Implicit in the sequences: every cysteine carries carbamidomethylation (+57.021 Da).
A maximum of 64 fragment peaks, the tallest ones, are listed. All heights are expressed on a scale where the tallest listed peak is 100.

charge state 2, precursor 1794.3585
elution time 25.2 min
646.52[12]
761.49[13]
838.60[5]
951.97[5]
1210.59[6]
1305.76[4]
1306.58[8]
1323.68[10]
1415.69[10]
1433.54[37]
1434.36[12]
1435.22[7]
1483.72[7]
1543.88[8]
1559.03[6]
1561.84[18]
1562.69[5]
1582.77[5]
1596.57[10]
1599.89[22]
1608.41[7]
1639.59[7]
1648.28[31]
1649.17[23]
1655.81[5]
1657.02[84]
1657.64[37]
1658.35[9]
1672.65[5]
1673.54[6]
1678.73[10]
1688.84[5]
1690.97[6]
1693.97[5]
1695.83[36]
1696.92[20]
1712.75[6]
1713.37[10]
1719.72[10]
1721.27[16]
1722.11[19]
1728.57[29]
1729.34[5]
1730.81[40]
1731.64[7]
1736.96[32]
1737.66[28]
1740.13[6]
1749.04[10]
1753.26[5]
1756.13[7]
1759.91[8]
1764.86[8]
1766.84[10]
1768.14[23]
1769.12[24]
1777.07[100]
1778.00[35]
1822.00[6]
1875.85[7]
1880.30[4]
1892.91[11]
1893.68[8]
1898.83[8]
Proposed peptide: DVMQNHLLQMLCLVAMEKPASTNSDDVRDEK
P(correct): 99%
Modified residues: only the fixed ones
Elemental formula: C148H247N43O52S4
Theoretical neutral mass: 3586.6888 Da
Intensity explained: 42%
Bond coverage: 15 of 30
Organism: Homo sapiens
Order not shown by the fragments: V2-L7, L8-M10, P19-D25, V27-D29
Matched peaks: 646.52: y5 | 761.49: y6 | 838.60: b7 | 1210.59: b10 | 1305.76: b11-H2O | 1306.58: b11-NH3 | 1323.68: b11 | 1415.69: y13-H2O | 1433.54: y13 | 1434.36: y13 iso1 | 1483.72: b12 | 1543.88: y14-H2O | 1561.84: y14 | 1562.69: y14 iso1 | 1596.57: b13 | 1657.02: b29^2+ | 1678.73: b14-NH3 | 1690.97: y15 | 1695.83: b14 | 1696.92: b14 iso1 | 1721.27: b30^2+ | 1736.96: y30^2+ | 1749.04: b15-H2O | 1766.84: b15 | 1822.00: y16 | 1875.85: y17-NH3 | 1892.91: y17

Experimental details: The sample analysed here came from Homo sapiens. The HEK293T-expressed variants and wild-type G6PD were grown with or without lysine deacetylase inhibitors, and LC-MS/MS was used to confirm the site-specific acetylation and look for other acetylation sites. Experimental condition: strain: HEK293T; material: Flag-immunopurified G6PD from cells; genotype: G6PD site-specific acetyl-lysine K408; extract: in-gel trypsin digest of G6PD band. enzyme=trypsin. Fragmentation was carried out by CID, with LTQ Orbitrap as the instrument. Fragments were measured at unit resolution, so match them within 0.5 m/z.